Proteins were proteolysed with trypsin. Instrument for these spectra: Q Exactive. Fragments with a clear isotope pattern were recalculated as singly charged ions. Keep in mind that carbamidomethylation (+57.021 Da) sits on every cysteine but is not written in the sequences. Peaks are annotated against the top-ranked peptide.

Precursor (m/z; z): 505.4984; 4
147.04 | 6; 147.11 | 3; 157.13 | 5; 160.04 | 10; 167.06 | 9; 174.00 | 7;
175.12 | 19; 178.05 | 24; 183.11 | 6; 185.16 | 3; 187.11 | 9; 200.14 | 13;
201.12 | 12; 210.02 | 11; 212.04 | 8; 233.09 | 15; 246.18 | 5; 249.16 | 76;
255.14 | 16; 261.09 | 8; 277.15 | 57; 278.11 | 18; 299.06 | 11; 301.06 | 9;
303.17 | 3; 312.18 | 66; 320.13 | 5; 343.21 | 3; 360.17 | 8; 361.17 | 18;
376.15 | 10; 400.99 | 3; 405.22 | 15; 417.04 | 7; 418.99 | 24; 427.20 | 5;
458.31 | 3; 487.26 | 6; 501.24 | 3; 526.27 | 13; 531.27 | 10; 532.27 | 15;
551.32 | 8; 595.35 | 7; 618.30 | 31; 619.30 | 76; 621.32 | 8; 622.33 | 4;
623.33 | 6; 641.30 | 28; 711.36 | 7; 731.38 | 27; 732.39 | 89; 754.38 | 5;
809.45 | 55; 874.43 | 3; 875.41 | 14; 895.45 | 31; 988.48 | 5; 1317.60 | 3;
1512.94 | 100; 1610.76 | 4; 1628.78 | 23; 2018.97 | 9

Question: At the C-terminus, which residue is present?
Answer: Arginine [R].

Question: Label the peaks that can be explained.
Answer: 175.12 is y1 | 261.09 is b2-NH3 | 278.11 is b2 | 312.18 is y2 | 427.20 is y3 | 501.24 is p-NH3 4+ | 526.27 is y4 | 619.30 is y16 3+ | 641.30 is y5 | 754.38 is y6 | 988.48 is b9 | 1610.76 is y14-H2O | 1628.78 is y14 | 2018.97 is p

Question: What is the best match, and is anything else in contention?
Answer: YNLGGTREPYNIDVDHR
Confidence: 0.99

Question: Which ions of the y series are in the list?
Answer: y1, y2, y3, y4, y5, y6, y14 and y16.

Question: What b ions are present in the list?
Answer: b2 and b9.

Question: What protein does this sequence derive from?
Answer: Contactin-associated protein-like 2 (CNTNAP2, Q9UHC6), residues 1089 to 1105.